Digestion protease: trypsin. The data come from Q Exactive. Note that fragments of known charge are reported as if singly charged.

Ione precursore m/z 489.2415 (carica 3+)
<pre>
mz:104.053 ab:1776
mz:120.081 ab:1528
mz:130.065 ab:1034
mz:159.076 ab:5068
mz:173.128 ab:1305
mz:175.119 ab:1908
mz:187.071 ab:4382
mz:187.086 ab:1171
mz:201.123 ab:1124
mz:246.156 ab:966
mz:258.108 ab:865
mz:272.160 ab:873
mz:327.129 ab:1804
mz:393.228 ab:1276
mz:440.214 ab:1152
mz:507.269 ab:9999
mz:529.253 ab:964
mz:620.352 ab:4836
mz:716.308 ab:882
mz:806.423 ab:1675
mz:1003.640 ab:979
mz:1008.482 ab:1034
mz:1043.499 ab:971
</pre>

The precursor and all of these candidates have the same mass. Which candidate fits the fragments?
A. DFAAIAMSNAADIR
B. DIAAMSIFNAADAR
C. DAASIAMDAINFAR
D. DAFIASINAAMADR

C - DAASIAMDAINFAR. b and y ions with a match: 1 for A, 2 for B, 10 for C and 2 for D.

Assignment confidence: 99%
Assigned peaks: 175.119 = y1 +R, 246.156 = y2 +A, 393.228 = y3 +F, 507.269 = y4 +N, 620.352 = y5 +I, 806.423 = y7 +DA, 1008.482 = y9 +AM, 187.071 = b2 +DA, 258.108 = b3 +A, 529.253 = b6 +SIA, 327.129 = b4-H2O, 440.214 = b5-H2O, 159.076 = a2, 173.128 = SI-CO internal, 201.123 = SI internal, 272.160 = ASI internal, 104.053 = imm. M, 120.081 = imm. F